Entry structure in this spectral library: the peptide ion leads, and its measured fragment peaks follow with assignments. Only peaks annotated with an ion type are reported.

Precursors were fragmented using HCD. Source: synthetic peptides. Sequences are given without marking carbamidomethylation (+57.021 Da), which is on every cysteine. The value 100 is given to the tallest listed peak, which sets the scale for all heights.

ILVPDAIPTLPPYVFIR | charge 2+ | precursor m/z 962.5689
* [284.124, 100.0] (internal PDA)
* [1202.693, 85.2] (y10)
* [227.175, 34.2] (b2)
* [213.087, 32.7] (internal PD)
* [891.508, 31.6] (y7)
* [397.208, 26.1] (internal PDAI)
* [199.180, 24.6] (a2)
* [874.482, 12.7] (y7-NH3)
* [457.244, 9.2] (internal PPYV)
* [1598.893, 8.5] (y14)
* [175.119, 6.6] (y1)
* [604.312, 5.8] (internal PPYVF)
* [358.176, 5.5] (internal PPY)
* [383.192, 5.4] (internal VPDA)
* [1386.817, 5.3] (y12)
* [181.097, 4.5] (internal PT-H2O)
* [717.397, 4.3] (internal PPYVFI)
* [1315.779, 4.3] (y11)
* [1185.676, 4.2] (y10-NH3)
* [1184.678, 3.9] (y10-H2O)
* [1105.635, 3.4] (y9)
* [794.454, 3.3] (y6)
* [1004.591, 3.2] (y8)
* [609.361, 3.2] (b6)
* [185.092, 3.0] (internal PD-CO)
* [435.271, 3.0] (y3)
* [199.108, 2.8] (internal PT)
Probability: 99%

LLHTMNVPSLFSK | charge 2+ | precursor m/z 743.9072
* [678.379, 100.0] (y6)
* [630.824, 91.7] (y11^2)
* [621.818, 78.6] (y11-H2O^2)
* [1123.579, 67.0] (y10)
* [110.071, 54.4] (immonium H)
* [364.234, 53.6] (b3)
* [1022.534, 41.9] (y9)
* [234.145, 38.0] (y2)
* [809.432, 34.0] (b7)
* [381.210, 31.5] (y3)
* [239.114, 27.3] (internal HT)
* [891.493, 24.4] (y8)
* [465.284, 20.5] (b4)
* [734.903, 20.3] (prec-H2O^2)
* [120.081, 16.9] (immonium F)
* [147.112, 15.6] (y1)
* [129.102, 13.5] (y1-H2O)
* [251.149, 13.0] (internal LH)
* [710.362, 12.5] (b6)
* [1260.635, 12.2] (y11)
* [687.367, 11.4] (y12^2)
* [199.180, 11.2] (a2)
* [777.449, 10.0] (y7)
* [1088.599, 8.9] (b10-H2O)
* [791.421, 8.9] (b7-H2O)
* [346.223, 8.8] (b3-H2O)
* [494.296, 8.7] (y4)
* [447.269, 8.5] (b4-H2O)
* [975.512, 8.2] (b9-H2O)
* [216.134, 7.6] (y2-H2O)
* [1106.593, 7.1] (b10)
* [993.513, 6.9] (b9)
* [352.200, 6.7] (internal LHT)
Probability: 99%

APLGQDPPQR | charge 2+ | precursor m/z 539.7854
* [497.283, 100.0] (y4)
* [582.288, 79.2] (b6)
* [504.267, 35.2] (y9^2)
* [797.390, 18.1] (y7)
* [910.472, 10.7] (y8)
* [169.097, 10.3] (b2)
* [282.181, 10.0] (b3)
* [612.309, 9.0] (y5)
* [531.274, 8.9] (prec-NH3^2)
* [455.741, 8.8] (y8^2)
* [467.262, 7.1] (b5)
* [511.250, 4.4] (internal PLGQD)
* [740.367, 4.4] (y6)
* [141.102, 4.3] (a2)
* [339.202, 4.3] (b4)
* [175.119, 3.0] (y1)
* [904.451, 2.5] (b9)
* [400.230, 2.1] (y3)
* [414.199, 1.9] (internal LGQD)
* [450.234, 1.3] (b5-NH3)
* [254.186, 1.0] (a3)
Probability: 99%

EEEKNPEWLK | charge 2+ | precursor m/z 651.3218
* [642.317, 100.0] (prec-H2O^2)
* [672.371, 14.7] (y5)
* [786.414, 11.2] (y6)
* [522.279, 7.9] (y8^2)
* [147.113, 7.2] (y1)
* [129.102, 5.7] (y1-H2O)
* [260.197, 5.6] (y2)
* [446.276, 5.2] (y3)
* [612.262, 4.2] (b5-H2O)
* [630.274, 4.1] (b5)
* [914.510, 4.1] (y7)
* [1043.552, 3.7] (y8)
* [1155.533, 3.3] (b9)
* [513.274, 3.2] (y8-H2O^2)
* [240.134, 3.1] (internal EK-H2O)
* [259.092, 3.0] (b2)
* [241.082, 2.9] (b2-H2O)
* [1042.447, 2.8] (b8)
* [856.367, 2.7] (b7)
* [586.801, 2.6] (y9^2)
* [498.220, 2.2] (b4-H2O)
* [838.358, 2.2] (b7-H2O)
* [231.098, 2.2] (a2)
* [457.759, 2.0] (y7^2)
* [1024.438, 2.0] (b8-H2O)
* [577.796, 2.0] (y9-H2O^2)
* [159.092, 1.8] (immonium W)
* [388.135, 1.8] (b3)
* [130.086, 1.6] (y1-NH3)
* [1137.521, 1.5] (b9-H2O)
* [258.145, 1.5] (internal EK)
* [516.230, 1.4] (b4)
Probability: 99%

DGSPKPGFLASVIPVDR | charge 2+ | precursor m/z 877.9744
* [1270.714, 100.0] (y12)
* [226.155, 77.3] (internal PK)
* [486.267, 26.5] (y4)
* [175.119, 18.9] (y1)
* [856.487, 15.5] (y8)
* [785.453, 15.4] (y7)
* [969.572, 11.1] (y9)
* [1173.661, 10.8] (y11)
* [302.150, 8.7] (internal PGF)
* [599.351, 6.4] (y5)
* [469.241, 5.9] (y4-NH3)
* [1116.634, 5.0] (y10)
* [1398.805, 4.6] (y13)
* [415.235, 4.5] (internal PGFL)
* [313.187, 4.3] (internal SPK)
* [260.088, 4.2] (b3)
* [295.177, 4.2] (internal SPK-H2O)
* [698.420, 3.7] (y6)
* [573.300, 3.5] (internal PGFLAS)
* [699.908, 3.4] (y13^2)
* [155.081, 3.3] (internal PG)
* [1252.703, 3.1] (y12-H2O)
* [242.077, 3.1] (b3-H2O)
* [748.435, 3.1] (y14^2)
* [185.092, 3.0] (internal SP)
* [635.861, 2.5] (y12^2)
* [173.056, 2.5] (b2)
* [1495.868, 2.0] (y14)
* [157.097, 2.0] (internal SP-CO)
* [232.092, 1.9] (a3)
* [467.221, 1.8] (b5-H2O)
* [339.129, 1.7] (b4-H2O)
Probability: 99%

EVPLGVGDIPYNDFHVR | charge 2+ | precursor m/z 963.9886
* [1047.500, 100.0] (y8)
* [268.165, 47.8] (internal PLG)
* [183.149, 40.8] (internal PL-CO)
* [558.314, 40.2] (y4)
* [1160.585, 33.3] (y9)
* [1332.635, 31.1] (y11)
* [211.144, 27.1] (internal PL)
* [539.281, 26.1] (internal PLGVGD)
* [1488.723, 17.5] (y13)
* [201.123, 17.2] (a2)
* [1030.476, 10.9] (y8-NH3)
* [367.235, 10.7] (internal VPLG)
* [175.119, 9.2] (y1)
* [774.319, 8.5] (internal PYNDFH)
* [229.118, 8.4] (b2)
* [329.145, 8.2] (internal GVGD)
* [1275.614, 7.1] (y10)
* [411.247, 6.3] (y3)
* [950.446, 6.1] (y7)
* [394.218, 5.9] (y3-NH3)
* [1431.700, 5.7] (y12)
* [496.277, 5.5] (b5)
* [490.194, 5.4] (internal PYND)
* [787.382, 5.1] (y6)
* [274.186, 4.8] (y2)
* [524.253, 4.7] (y8^2)
* [673.337, 4.7] (y5)
* [308.161, 4.7] (b3-H2O)
* [1601.796, 4.1] (y14)
* [157.097, 4.0] (internal GV)
Probability: 99%